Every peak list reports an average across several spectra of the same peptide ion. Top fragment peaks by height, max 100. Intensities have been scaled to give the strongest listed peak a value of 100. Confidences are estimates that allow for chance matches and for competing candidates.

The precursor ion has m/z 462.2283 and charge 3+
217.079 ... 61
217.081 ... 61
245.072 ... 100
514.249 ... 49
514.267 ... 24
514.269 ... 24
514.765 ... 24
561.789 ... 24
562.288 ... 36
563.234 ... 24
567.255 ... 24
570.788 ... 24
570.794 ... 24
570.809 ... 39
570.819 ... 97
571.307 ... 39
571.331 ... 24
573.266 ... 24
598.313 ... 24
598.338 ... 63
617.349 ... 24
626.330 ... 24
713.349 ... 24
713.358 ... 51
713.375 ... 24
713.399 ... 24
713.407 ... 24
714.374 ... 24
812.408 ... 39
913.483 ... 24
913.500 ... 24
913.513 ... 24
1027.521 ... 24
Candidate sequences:
* DEINTVDLSHNK | high
Mods: none | Chemical formula: C57H93N17O23 | Bond coverage: 6 of 11 | Order not fixed by the main ion series: D1-E2, L8-K12
Fragment matches:
598.338 → y5
713.358 → y6
913.483 → y8
1027.521 → y9
514.267 → y9²⁺
570.809 → y10²⁺
245.072 → b2
573.266 → b5
561.789 → y10-H2O²⁺
562.288 → y10-NH3²⁺
626.330 → y11-H2O²⁺
217.081 → a2
514.765 → y9²⁺ M+1
571.307 → y10²⁺ M+1

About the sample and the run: Species of origin: Zea mays. Dissociation method: CID.